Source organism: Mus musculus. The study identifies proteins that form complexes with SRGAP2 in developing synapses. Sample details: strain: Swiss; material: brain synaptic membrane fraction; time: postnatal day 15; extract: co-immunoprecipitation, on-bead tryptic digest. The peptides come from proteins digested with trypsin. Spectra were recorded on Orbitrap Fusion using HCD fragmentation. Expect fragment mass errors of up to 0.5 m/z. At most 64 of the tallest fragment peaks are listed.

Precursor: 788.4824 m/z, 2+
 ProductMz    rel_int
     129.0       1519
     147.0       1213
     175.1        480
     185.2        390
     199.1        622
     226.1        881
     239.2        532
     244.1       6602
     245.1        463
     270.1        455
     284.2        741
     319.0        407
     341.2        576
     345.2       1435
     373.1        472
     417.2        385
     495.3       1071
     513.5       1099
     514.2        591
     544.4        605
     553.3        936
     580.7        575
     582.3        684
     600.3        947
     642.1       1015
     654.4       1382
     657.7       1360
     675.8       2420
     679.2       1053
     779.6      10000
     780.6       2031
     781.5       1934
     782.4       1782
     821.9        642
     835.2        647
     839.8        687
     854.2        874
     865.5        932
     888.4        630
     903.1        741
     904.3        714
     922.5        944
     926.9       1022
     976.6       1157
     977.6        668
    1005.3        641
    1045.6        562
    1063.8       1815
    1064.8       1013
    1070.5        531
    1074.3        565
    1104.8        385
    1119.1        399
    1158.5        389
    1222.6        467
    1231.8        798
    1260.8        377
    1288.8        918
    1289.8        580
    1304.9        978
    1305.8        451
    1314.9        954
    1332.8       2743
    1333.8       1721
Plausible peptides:
* VAIIRTPPKSPATPK | 99%
Mods: none
Formula: C72H126N20O19
Calculated mass: 1574.9508 Da
Share of listed intensity explained: 53%
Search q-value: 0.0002
Organism: Mus musculus
Observed mass: 1574.950 Da
Fragment annotation: 129.0 y1-H2O, 147.0 y1, 226.1 y2-H2O, 244.1 y2, 284.2 b3, 345.2 y3, 495.3 y5-H2O, 553.3 b5, 582.3 y6-H2O, 600.3 y6, 654.4 b6, 779.6 parent-H2O^2+, 922.5 y9, 976.6 b9, 977.6 b9 isotope, 1045.6 b10-H2O, 1063.8 b10, 1064.8 b10 isotope, 1231.8 b12, 1332.8 b13, 1333.8 b13 isotope